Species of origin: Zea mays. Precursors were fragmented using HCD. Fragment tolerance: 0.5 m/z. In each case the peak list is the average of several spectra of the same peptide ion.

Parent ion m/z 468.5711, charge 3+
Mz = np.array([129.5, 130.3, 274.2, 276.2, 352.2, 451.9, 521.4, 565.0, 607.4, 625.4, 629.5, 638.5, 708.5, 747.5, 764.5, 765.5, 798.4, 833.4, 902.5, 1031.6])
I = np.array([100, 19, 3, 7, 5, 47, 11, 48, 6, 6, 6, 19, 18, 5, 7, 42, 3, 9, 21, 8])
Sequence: KFPEHGETLSMK
ID confidence: 0.99
Modified residues: none | Chemical formula: C62H98N16O19S | Share of listed intensity explained: 55% | Residues whose order the peaks leave open: E7-K12
Fragment assignments: {"708.5": "y6", "765.5": "y7", "902.5": "y8", "451.9": "y8 2+", "1031.6": "y9", "565.0": "y10 2+", "638.5": "y11 2+", "276.2": "b2", "747.5": "y7-H2O"}